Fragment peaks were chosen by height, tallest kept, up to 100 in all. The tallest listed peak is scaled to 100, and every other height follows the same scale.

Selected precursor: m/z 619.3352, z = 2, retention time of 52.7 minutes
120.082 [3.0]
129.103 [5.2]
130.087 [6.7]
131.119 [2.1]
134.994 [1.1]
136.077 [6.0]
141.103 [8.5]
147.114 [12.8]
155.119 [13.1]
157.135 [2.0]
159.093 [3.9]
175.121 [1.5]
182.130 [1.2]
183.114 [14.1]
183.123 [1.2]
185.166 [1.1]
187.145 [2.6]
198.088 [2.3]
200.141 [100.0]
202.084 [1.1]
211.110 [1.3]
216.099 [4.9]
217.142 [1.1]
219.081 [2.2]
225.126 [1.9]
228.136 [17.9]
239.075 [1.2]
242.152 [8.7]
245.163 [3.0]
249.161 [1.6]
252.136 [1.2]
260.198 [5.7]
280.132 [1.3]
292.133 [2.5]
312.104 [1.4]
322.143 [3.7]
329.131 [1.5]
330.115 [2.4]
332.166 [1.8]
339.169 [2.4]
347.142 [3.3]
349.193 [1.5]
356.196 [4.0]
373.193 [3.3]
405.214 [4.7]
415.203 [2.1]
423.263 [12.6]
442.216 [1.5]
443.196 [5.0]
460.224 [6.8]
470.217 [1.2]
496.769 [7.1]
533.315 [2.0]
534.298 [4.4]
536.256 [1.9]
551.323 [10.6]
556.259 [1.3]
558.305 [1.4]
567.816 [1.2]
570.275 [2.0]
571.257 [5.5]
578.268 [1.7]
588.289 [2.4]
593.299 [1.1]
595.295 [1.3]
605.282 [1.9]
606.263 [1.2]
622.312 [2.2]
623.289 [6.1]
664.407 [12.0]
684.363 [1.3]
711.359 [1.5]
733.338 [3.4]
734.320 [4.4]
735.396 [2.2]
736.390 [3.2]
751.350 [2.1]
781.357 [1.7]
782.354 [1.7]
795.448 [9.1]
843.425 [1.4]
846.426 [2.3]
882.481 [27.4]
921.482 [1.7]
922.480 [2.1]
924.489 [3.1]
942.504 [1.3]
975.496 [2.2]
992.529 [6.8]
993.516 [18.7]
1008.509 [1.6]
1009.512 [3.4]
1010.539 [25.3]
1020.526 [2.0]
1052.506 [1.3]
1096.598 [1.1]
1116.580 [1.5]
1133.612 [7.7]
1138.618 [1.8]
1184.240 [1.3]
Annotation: 147.114 (y1 +K), 260.198 (y2 +I), 423.263 (y3 +Y), 551.323 (y4 +Q), 664.407 (y5 +L), 795.448 (y6 +M), 882.481 (y7 +S), 1010.539 (y8 +Q), 228.136 (b2 +NI), 356.196 (b3 +Q), 129.103 (y1-H2O), 130.087 (y1-NH3), 533.315 (y4-H2O), 534.298 (y4-NH3), 992.529 (y8-H2O), 993.516 (y8-NH3), 496.769 (y8-H2O 2+), 211.110 (b2-NH3), 339.169 (b3-NH3), 556.259 (b5-H2O), 200.141 (a2), 198.088 (internal QS-H2O), 216.099 (internal QS), 219.081 (internal SM), 242.152 (internal IQ), 292.133 (internal QY), 329.131 (internal QSM-H2O), 332.166 (internal SML), 347.142 (internal QSM), 373.193 (internal MLQ), 405.214 (internal LQY), 460.224 (internal IQSM), 536.256 (internal MLQY), 136.077 (imm. Y)
Peptide: NIQSMLQYIK (confident)
PTMs: none
Chemical formula: C55H92N14O16S
Monoisotopic mass: 1236.6536 Da
Error: +1.8 ppm
Explained intensity: 67%
Backbone bonds with an ion: 8 of 9
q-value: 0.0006
From protein: Conserved oligomeric Golgi complex subunit 1 (LOC113503349, A0A7E5WK17)
Organism: Trichoplusia ni
Residues whose order the peaks leave open: N1-I2

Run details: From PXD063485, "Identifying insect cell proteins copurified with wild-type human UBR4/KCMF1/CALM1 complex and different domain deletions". Sample: Trichoplusia ni. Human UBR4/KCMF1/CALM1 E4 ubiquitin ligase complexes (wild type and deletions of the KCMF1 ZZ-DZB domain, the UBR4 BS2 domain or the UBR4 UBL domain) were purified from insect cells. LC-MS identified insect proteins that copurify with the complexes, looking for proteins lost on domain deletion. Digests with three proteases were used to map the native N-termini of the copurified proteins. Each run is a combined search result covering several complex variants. Experimental condition: strain: High Five cells; material: purified recombinant human UBR4/KCMF1/CALM1 complex with copurified insect proteins; extract: HisTrap affinity and size-exclusion purification. Protein digestion was performed with trypsin. The mass spectrometer used was Orbitrap Exploris 480, with HCD as the fragmentation method.